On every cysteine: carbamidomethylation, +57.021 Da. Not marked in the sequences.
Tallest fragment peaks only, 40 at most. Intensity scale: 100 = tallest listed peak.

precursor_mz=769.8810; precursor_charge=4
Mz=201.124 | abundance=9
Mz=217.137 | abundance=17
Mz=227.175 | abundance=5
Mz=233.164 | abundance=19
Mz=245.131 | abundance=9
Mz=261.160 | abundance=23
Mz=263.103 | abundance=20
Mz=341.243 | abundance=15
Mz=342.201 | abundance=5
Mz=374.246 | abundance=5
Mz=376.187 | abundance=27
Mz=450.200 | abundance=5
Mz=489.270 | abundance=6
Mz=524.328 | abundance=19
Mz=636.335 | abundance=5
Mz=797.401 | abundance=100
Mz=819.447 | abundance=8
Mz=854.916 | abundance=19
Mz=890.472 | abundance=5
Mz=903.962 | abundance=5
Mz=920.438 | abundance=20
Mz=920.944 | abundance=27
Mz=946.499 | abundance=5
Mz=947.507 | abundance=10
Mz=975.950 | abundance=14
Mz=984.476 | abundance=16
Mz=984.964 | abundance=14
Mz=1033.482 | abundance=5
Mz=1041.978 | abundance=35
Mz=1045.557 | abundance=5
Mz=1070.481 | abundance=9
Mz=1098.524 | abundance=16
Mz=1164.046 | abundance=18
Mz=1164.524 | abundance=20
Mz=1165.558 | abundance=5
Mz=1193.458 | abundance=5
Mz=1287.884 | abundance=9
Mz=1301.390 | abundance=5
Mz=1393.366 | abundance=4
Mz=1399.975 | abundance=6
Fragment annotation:
m/z 524.328: y4
m/z 797.401: y13^2+
m/z 854.916: y14^2+ +D
m/z 920.438: y15^2+ +M
m/z 984.476: y16^2+ +Q
m/z 1041.978: y17^2+ +D
m/z 1098.524: y18^2+ +L
m/z 1164.046: y19^2+ +M
m/z 263.103: b2 +FD
m/z 376.187: b3 +L
m/z 489.270: b4 +L
m/z 636.335: b5 +F
m/z 975.950: y16-NH3^2+
m/z 201.124: internal-IS
m/z 217.137: internal-IM-CO
m/z 227.175: internal-LL
m/z 233.164: internal-LF-CO
m/z 245.131: internal-IM
m/z 261.160: internal-LF
m/z 342.201: internal-DLL
m/z 374.246: internal-LLF
m/z 920.944: y15^2+ iso1
Sequence: FDLLFIMLDQMDPEQDREISDHVLR picked at isotope +1 (fairly confident)
Calculated mass: 3074.4841 Da
Matched intensity: 75%
Protein match: DNA replication licensing factor MCM3 (MCM3, P25205)
Protein's organism: Homo sapiens
Measured neutral mass: 3075.495 Da (M+1 peak)
Order not shown by the fragments: F1-D2, P13-D21, H22-R25

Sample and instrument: The sample originates from Homo sapiens. Recorded for this sample: material: cell lysate tryptic digest; method: 1D RP UHPLC-MS/MS, 480 min gradient. Proteins were digested with trypsin. Method used for fragmentation: HCD.